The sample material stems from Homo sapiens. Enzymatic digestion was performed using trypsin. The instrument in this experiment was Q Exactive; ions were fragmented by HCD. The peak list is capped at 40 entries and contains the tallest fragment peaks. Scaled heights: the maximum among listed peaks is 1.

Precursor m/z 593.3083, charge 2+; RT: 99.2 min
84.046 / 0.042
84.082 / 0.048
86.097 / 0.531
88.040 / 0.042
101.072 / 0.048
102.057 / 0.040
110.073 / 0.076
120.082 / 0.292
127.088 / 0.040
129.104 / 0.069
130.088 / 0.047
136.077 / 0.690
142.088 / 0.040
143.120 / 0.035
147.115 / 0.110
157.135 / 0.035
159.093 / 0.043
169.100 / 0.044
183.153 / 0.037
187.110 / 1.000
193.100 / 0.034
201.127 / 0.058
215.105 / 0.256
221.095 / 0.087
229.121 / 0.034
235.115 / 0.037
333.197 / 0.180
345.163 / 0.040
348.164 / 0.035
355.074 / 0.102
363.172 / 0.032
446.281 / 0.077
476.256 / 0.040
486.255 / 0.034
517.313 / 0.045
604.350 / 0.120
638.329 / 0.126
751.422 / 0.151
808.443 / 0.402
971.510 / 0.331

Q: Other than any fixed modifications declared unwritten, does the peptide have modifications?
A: No, none to report.

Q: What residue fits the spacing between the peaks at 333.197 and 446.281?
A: The two peaks differ by 113.084; this matches leucine or isoleucine (L/I), residue mass 113.084.

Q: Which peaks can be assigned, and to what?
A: 147.115 [y1 +K]; 333.197 [y2 +W]; 446.281 [y3 +L]; 517.313 [y4 +A]; 604.350 [y5 +S]; 751.422 [y6 +F]; 808.443 [y7 +G]; 971.510 [y8 +Y]; 486.255 [y8^2]; 215.105 [b2 +DV]; 129.104 [y1-18]; 130.088 [y1-17]; 88.040 [a1]; 187.110 [a2]; 193.100 [internal YG-28]; 221.095 [internal YG]; 363.172 [internal GFSA]; 84.082 [imm(K-17)]; 86.097 [imm(L/I)]; 120.082 [imm(F)]; 136.077 [imm(Y)]; 159.093 [imm(W)]

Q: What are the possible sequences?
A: {"DVYGFSALWK": "almost certain, 99%"}

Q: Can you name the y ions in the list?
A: y1, y2, y3, y4, y5, y6, y7 and y8.

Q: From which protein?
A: Peflin (PEF1, Q9UBV8), residues 172 to 181.

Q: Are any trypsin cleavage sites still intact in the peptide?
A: No missed sites.